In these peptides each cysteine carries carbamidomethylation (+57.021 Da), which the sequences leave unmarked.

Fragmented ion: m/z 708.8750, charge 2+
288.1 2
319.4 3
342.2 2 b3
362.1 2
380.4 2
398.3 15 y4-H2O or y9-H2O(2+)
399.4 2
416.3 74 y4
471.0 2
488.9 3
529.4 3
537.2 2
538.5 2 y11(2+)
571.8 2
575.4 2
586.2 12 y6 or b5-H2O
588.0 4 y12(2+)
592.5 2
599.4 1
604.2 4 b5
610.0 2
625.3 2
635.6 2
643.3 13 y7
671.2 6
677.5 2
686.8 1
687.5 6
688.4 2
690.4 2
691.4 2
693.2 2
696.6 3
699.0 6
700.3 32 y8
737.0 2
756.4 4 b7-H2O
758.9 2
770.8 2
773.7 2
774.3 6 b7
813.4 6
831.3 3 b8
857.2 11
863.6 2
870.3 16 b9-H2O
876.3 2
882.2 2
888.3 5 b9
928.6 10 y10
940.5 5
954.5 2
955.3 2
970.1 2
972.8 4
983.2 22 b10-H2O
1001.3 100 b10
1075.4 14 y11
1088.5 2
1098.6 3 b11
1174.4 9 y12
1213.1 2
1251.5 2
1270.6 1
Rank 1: EIVFDIGGGIPN(deam)GK
Est. probability: 0.95
PTMs: deamidation on N12
Chemical formula: C64H101N15O21
Calculated monoisotopic mass: 1415.7296 Da
Error: +4.1 ppm
Backbone bonds with an ion: 10 of 13
Stretches of unproven order: E1-I2, N12-K14

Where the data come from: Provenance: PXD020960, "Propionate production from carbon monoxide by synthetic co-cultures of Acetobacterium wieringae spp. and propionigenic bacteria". Species listed for the study: Acetobacterium wieringae and Anaerotignum neopropionicum DSM 3847. Recorded for this sample: strain: Acetobacterium wieringae strain JM + Anaerotignum neopropionicum DSM 3847; material: cell pellet; treatment: carbon monoxide with 20 mM acetate; medium: basal medium with 1 mM formate, 0.1 g/L yeast extract, 20 mM acetate, CO/N2/CO2 (50:30:20) headspace; time: day 4; extract: SDS lysate, in-gel trypsin digest; fraction: gel slice 1. Enzymatic digestion was performed using trypsin. The spectra come from LTQ Orbitrap, and fragmentation was by CID. Fragments were measured at unit resolution, so match them within 0.5 m/z.